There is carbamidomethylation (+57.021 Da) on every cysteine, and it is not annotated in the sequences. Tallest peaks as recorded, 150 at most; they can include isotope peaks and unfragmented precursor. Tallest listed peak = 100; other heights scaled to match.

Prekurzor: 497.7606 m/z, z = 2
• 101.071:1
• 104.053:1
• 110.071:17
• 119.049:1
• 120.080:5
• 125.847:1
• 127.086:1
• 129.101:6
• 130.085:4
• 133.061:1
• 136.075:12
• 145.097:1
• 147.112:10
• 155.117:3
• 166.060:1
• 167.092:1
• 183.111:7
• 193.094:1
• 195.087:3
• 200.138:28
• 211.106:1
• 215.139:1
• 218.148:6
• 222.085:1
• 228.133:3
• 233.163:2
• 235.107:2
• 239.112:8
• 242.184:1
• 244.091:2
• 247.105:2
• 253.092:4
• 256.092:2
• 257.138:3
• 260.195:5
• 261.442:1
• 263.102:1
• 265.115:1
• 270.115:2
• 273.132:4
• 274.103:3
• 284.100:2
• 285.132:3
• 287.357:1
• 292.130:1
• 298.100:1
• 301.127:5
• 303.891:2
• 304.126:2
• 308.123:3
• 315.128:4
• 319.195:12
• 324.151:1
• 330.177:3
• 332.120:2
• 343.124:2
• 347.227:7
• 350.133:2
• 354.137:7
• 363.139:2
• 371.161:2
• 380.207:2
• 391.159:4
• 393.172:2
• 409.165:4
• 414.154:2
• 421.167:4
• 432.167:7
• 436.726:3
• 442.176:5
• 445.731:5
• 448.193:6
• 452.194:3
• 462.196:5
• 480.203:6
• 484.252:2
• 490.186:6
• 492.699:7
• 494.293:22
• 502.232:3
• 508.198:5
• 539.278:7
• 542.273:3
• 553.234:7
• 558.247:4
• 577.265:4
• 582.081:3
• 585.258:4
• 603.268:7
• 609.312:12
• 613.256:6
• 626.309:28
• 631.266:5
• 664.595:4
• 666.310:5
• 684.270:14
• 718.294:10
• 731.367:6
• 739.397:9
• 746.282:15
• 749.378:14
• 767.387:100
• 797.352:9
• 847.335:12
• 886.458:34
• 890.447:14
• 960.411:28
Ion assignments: 767.39 (y7) | 200.14 (a2) | 494.29 (y4) | 749.38 (y7-H2O) | 609.31 (y5) | 718.29 (b7-NH3) | 147.11 (y1) | 347.23 (y3) | 129.10 (y1-H2O) | 120.08 (immonium F) | 631.27 (b6-NH3) | 260.20 (y2) | 130.09 (y1-NH3) | 421.17 (GTDF internal) | 228.13 (b2) | 274.10 (GTD internal) | 332.12 (DFS-H2O internal) | 350.13 (DFS internal) | 256.09 (GTD-H2O internal) | 211.11 (b2-NH3) | 242.18 (y2-H2O)
Likeliest peptide: NLGTDFSLK (near certain)
Modified residues: none; Molecular formula: C44H71N11O15; Calculated monoisotopic mass: 993.5131 Da; Matched intensity: 36%; Bond coverage: 6 of 8; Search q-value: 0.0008; Protein: Uncharacterized protein (PPAR00522_LOCUS17673, A0A7S0VB51); Position in protein: 16-24

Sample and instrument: Biological source: Polytomella sp. SAG 198.80. The sample: strain: SAG 198.80; material: cells; medium: HAP medium with acetate (1 gC/L); time: exponential growth phase. Peptides were produced with trypsin as the protease. The measurements were made on Q Exactive HF.